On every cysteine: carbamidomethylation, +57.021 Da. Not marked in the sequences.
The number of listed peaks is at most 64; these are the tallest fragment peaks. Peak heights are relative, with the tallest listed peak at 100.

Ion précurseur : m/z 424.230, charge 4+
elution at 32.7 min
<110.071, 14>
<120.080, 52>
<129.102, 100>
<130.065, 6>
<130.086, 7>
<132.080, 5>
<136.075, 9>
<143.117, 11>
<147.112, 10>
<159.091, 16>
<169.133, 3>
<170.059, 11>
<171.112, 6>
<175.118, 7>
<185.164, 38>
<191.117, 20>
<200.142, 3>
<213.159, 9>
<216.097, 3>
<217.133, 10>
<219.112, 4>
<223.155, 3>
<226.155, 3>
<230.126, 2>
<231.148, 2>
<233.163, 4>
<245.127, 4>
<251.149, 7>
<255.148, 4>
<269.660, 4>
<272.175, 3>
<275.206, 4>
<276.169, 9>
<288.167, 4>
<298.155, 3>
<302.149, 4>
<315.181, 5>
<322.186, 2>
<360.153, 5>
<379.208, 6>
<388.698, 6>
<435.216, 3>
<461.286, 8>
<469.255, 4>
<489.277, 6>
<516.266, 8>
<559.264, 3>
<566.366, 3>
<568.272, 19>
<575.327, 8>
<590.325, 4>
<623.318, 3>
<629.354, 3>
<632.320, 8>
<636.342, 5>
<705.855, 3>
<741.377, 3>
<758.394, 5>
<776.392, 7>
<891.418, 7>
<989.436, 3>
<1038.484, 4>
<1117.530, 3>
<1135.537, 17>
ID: IVAFKPFDGEEWKK [99%]
Modified residues: none
Bonds covered: 11 of 13
Protein's organism: Homo sapiens
Observed mass: 1692.891 Da
Labelled peaks:
m/z 120.080: Imm-F
m/z 129.102: y1-H2O
m/z 130.086: y1-NH3
m/z 143.117: int. VA-CO
m/z 147.112: y1
m/z 159.091: Imm-W
m/z 171.112: int. VA
m/z 185.164: a2
m/z 191.117: int. AF-CO
m/z 213.159: b2
m/z 217.133: int. PF-CO
m/z 219.112: int. AF
m/z 226.155: int. KP
m/z 231.148: y3²⁺
m/z 245.127: int. PF
m/z 275.206: y2
m/z 276.169: int. FK
m/z 315.181: int. WK
m/z 360.153: int. PFD
m/z 388.698: y6²⁺
m/z 461.286: y3
m/z 559.264: y9-H2O²⁺
m/z 568.272: y9²⁺
m/z 590.325: y4
m/z 623.318: y10-H2O²⁺
m/z 632.320: y10²⁺
m/z 705.855: y11²⁺
m/z 741.377: y12²⁺
m/z 776.392: y6
m/z 891.418: y7
m/z 1038.484: y8
m/z 1117.530: y9-H2O
m/z 1135.537: y9

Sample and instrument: Species: Homo sapiens. Recorded for this sample: material: urine; clinical group: healthy; extract: protein fraction (ultrafiltration retentate, digested); fraction: fraction 7-9; method: LC-MS/MS, Q Exactive. Fragmentation was carried out by HCD.